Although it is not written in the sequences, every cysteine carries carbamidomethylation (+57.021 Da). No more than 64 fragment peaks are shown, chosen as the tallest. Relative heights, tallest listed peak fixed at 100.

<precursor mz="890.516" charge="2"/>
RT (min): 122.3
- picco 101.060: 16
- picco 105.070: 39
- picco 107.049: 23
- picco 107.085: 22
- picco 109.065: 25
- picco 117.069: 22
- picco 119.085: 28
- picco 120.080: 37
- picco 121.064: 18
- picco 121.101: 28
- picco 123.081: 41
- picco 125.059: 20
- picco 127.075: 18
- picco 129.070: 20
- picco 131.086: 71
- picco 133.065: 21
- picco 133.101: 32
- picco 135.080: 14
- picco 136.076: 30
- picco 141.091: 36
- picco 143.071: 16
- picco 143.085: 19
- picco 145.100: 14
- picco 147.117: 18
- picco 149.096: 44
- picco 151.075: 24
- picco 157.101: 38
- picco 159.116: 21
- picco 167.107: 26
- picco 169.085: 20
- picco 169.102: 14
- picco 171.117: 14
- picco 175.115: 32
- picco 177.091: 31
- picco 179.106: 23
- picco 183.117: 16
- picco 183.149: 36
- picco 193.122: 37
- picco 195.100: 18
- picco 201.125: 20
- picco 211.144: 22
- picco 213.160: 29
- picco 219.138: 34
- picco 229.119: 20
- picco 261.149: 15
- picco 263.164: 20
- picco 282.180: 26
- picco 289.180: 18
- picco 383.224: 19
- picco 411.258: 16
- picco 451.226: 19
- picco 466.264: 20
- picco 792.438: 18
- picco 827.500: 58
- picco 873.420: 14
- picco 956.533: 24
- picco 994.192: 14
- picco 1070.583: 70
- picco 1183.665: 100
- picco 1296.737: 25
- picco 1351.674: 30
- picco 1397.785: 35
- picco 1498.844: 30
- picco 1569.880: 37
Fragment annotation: 183.15 -> a2, 211.14 -> b2, 282.18 -> b3, 383.22 -> b4, 411.26 -> int(PTVI), 466.26 -> b5-H2O, 827.50 -> y7, 956.53 -> y8, 1070.58 -> y9, 1183.67 -> y10, 1296.74 -> y11, 1397.79 -> y12, 1498.84 -> y13, 1569.88 -> y14
Best hit: PIATTILNEPTVIIER - confident, 99%
Theoretical neutral mass: 1779.0142 Da
Protein's organism: Saccharomyces cerevisiae
Measured neutral mass: 1779.017 Da
Peptide ends: one end was not made by the enzyme
Order taken from the database: P1-I2, P10-R16

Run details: The specimen is from Saccharomyces cerevisiae. Recorded for this sample: material: mitochondria. Protease used: trypsin. The instrument was Orbitrap Exploris 480.